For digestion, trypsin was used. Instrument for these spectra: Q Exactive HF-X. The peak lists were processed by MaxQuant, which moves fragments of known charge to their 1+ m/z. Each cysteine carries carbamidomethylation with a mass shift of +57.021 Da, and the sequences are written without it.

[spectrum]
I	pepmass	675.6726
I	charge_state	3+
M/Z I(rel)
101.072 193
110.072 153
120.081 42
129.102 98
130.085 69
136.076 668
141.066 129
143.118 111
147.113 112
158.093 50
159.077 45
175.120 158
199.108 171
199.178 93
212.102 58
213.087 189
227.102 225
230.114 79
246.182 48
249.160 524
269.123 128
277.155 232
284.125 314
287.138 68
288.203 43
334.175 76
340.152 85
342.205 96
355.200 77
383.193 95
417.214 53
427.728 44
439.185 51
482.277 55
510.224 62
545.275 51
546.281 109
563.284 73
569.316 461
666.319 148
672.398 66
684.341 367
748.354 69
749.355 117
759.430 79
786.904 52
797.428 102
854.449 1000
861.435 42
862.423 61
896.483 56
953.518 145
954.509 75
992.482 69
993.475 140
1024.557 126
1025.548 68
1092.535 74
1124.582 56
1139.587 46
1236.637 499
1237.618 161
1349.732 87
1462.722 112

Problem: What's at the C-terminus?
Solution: Arginine (R)

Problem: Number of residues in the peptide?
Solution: Residues: 19.

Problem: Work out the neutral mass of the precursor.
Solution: M = (m/z − 1.00728) × 3 = 2023.996 Da.

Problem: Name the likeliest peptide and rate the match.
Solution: YLGTQPEPDAVGLDSGHIR - firm, 99%

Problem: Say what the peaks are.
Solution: Q immonium (101.072) | H immonium (110.072) | Y immonium (136.076) | int GT-H2O (141.066) | y1-NH3 (158.093) | int GT (159.077) | y1 (175.120) | int PE-CO (199.108) | int TQ-H2O (212.102) | int PD (213.087) | int PE (227.102) | int TQ (230.114) | a2 (249.160) | int GTQ-H2O (269.123) | b2 (277.155) | int PDA (284.125) | int GTQ (287.138) | y2 (288.203) | b3 (334.175) | int PDAV (383.193) | b4-H2O (417.214) | y8²⁺ (427.728) | int PEPD (439.185) | y4 (482.277) | int PEPDA (510.224) | b5-H2O (545.275) | b5 (563.284) | y5 (569.316) | y6 (684.341) | y7 (797.428) | y8 (854.449) | y9 (953.518) | y10 (1024.557) | y11 (1139.587) | y12 (1236.637) | y14 (1462.722)

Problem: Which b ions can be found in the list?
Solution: b2, b3 and b5.

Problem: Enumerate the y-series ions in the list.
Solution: y1, y2, y4, y5, y6, y7, y8, y9, y10, y11, y12 and y14.